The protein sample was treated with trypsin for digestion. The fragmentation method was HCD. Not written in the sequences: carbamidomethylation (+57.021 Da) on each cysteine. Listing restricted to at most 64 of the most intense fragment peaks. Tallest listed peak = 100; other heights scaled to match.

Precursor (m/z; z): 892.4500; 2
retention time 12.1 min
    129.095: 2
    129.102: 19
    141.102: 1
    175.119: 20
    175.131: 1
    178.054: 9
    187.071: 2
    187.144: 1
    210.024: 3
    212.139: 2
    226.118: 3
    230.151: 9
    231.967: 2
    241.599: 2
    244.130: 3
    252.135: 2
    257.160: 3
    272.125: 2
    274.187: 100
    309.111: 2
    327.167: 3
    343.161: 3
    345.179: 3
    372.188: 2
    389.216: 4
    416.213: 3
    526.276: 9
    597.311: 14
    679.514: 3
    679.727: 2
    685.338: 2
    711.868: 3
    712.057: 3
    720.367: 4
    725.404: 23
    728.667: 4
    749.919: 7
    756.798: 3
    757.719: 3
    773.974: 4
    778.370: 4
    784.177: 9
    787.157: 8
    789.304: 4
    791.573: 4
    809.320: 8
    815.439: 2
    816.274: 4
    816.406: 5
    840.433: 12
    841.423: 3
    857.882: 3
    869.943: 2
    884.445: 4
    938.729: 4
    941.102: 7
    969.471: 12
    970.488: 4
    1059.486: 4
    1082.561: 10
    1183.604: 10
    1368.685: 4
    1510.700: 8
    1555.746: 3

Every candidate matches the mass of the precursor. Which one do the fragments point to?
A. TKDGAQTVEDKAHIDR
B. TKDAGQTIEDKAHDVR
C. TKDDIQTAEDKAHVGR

TKDAGQTIEDKAHDVR, option B. Matched fragment ions of the b and y series: 6 for A, 18 for B and 4 for C.

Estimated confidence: 98%
Fragment annotation: y1 (175.119), internal DA (187.071), b2-H2O (212.139), b2 (230.151), internal KD (244.130), y2-NH3 (257.160), y2 (274.187), b3-H2O (327.167), b3 (345.179), y3-NH3 (372.188), y3 (389.216), b4 (416.213), y4 (526.276), y5 (597.311), y13^2 (720.367), y6 (725.404), b8 (815.439), y7 (840.433), y8 (969.471), b10 (1059.486), y9 (1082.561), y10 (1183.604), y12 (1368.685), b14 (1510.700)